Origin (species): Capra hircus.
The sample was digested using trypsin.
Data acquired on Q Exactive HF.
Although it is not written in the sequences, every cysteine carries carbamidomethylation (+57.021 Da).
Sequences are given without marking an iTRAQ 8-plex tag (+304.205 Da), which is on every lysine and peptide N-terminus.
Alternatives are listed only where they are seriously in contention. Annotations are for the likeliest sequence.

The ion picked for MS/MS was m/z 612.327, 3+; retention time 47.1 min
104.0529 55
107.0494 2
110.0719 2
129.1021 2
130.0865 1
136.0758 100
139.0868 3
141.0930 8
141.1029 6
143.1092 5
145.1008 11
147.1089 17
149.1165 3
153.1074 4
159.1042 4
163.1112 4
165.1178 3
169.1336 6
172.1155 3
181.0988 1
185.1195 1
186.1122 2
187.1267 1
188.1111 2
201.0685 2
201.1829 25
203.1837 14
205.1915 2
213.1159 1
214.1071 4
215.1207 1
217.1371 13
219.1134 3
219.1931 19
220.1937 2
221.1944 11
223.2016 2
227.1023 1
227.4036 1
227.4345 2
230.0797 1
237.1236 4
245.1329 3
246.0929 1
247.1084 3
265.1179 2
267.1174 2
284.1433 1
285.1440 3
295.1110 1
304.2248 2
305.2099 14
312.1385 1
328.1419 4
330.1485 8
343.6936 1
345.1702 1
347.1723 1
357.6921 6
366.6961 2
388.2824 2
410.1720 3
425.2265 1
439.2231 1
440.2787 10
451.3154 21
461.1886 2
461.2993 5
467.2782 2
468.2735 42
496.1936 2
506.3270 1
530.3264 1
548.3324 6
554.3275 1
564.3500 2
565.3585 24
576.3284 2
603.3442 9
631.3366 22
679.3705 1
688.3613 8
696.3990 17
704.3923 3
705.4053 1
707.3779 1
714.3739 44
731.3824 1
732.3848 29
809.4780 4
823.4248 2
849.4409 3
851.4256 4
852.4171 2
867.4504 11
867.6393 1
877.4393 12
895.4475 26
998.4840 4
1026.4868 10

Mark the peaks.
136.0758 imm Y, 104.0529 imm M, 714.3739 b3-H2O, 468.2735 b1, 732.3848 b3, 895.4475 b4, 565.3585 y2, 631.3366 b2, 451.3154 y1, 696.3990 y3, 305.2099 whole tag, 217.1371 int MI-CO, 877.4393 b4-H2O, 867.4504 a4, 1026.4868 b5, 440.2787 a1, 603.3442 a2, 548.3324 y2-NH3, 809.4780 y4, 237.1236 int YT-CO, 245.1329 int MI, 247.1084 int YT-H2O, 704.3923 a3, 265.1179 int YT, 267.1174 int YM-CO, 295.1110 int YM, 679.3705 y3-NH3

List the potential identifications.
YYTYMIMNK - firm, 99%

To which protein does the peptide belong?
Complement C3 (C3, Q2UVX4, Bos taurus), residues 487 to 495 (shared; other genes: 11).

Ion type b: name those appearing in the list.
b1, b2, b3, b4 and b5.